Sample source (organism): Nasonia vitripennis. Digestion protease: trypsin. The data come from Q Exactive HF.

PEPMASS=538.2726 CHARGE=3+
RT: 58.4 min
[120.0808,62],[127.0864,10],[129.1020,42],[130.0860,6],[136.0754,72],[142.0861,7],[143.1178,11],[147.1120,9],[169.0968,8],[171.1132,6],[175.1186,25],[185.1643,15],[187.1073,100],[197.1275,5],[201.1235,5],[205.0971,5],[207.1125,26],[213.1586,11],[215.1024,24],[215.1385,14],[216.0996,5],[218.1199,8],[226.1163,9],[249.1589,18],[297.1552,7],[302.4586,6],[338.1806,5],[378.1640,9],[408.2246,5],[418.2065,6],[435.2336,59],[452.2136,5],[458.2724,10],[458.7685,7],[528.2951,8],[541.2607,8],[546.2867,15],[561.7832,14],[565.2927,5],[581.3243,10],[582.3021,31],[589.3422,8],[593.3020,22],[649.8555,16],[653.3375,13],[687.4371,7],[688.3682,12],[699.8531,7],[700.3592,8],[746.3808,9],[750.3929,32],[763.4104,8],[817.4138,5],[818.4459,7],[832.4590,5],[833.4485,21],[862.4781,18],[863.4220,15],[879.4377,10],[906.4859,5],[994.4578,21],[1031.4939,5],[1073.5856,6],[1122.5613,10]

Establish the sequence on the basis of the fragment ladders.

The 3+ precursor ion, m/z 538.2726, has neutral mass 1611.796 Da.

From a start of water plus a proton (19.018), the y ions read from the C-terminal end:
y1 175.1186: +156.1008 = R
y2 338.1806: +163.0620 = Y
y3 435.2336: +97.0530 = P
y4 582.3021: +147.0685 = F
y5 653.3375: +71.0354 = A
y6 750.3929: +97.0554 = P
y7 879.4377: +129.0448 = E
y8 994.4578: +115.0201 = D
y9 1122.5613: +128.1035 = K
Last y ion to MH+: 490.24 = a stretch that the mass alone does not identify

b ladder, starting at 1.007 for a proton, read from the N-terminus:
b2 215.1024: +214.0951 = a gap (could be D + V, in either order)
b3 378.1640: +163.0616 = Y
b 863.4220: +485.2580 = a stretch that the mass alone does not identify
b 1031.4939: +168.0719 = a gap (could be A + P, in either order)

Given the precursor mass, the b ion at 378.1640 and the y ion at 1122.5613 break bonds that are 113.09 apart: L/I

Partial sequence: [gap 214.0951]YLKDEPAFPYR. Read L as L or I.

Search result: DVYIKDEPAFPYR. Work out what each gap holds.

214.0951 = DV (calculated 214.095)
Its calculated mass is 1611.793 Da, and the precursor gives 1611.796.

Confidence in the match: firm, 99%
Peak labels:
175.1186: y1 +R
338.1806: y2 +Y
435.2336: y3 +P
218.1199: y3++
582.3021: y4 +F
653.3375: y5 +A
750.3929: y6 +P
879.4377: y7 +E
994.4578: y8 +D
1122.5613: y9 +K
561.7832: y9++
699.8531: y11++ +YI
215.1024: b2 +DV
378.1640: b3 +Y
863.4220: b7
1031.4939: b9 +PA
418.2065: y3-NH3
187.1073: a2
169.0968: internal PA
120.0808: F immonium
136.0754: Y immonium
700.3592: y11++ 13C